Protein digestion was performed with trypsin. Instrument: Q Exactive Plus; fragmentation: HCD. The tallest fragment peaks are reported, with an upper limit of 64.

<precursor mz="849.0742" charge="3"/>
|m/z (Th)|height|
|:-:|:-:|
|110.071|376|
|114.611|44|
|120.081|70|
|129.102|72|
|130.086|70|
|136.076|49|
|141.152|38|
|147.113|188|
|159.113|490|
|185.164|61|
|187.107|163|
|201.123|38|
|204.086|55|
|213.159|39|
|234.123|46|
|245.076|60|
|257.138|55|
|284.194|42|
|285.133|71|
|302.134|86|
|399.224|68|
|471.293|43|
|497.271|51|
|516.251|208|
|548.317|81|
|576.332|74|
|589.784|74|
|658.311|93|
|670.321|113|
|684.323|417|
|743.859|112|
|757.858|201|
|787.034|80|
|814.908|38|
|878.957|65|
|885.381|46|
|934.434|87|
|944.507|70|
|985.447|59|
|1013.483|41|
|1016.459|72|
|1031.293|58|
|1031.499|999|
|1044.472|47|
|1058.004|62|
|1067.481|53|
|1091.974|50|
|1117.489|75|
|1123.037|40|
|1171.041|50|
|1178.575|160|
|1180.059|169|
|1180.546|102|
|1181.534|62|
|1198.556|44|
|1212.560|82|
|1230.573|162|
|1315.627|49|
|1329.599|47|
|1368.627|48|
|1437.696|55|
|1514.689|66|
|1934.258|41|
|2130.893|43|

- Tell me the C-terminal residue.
  Residue: lysine (K).

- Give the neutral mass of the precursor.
  Using (m/z − 1.00728) × 3, the mass is 2544.201 Da.

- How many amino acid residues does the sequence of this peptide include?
  It contains 23 residues.

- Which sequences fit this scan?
  1. SVDEDENKVTIHFPGEGDTQTVK	almost certain, 99%

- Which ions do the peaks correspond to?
  y1+ at 147.113, y5+ at 576.332, y9+ at 934.434, y10+ at 1031.499, y10++ at 516.251, y11+ at 1178.575, y11++ at 589.784, y12+ at 1315.627, y12++ at 658.311, y15++ at 814.908, y16++ at 878.957, y19++ at 1058.004, y21++ at 1180.059, y21+++ at 787.034, b2+ at 187.107, b3+ at 302.134, b9+ at 1016.459, b10+ at 1117.489, b11+ at 1230.573, b12++ at 684.323, b13+ at 1514.689, b13++ at 757.858, b18++ at 985.447, y1-H2O+ at 129.102, y1-NH3+ at 130.086, y10-H2O+ at 1013.483, y21-H2O++ at 1171.041, b11-H2O+ at 1212.560, a2+ at 159.113, VT internal at 201.123, DE internal at 245.076, HF-CO internal at 257.138, HF internal at 285.133, H immonium at 110.071, F immonium at 120.081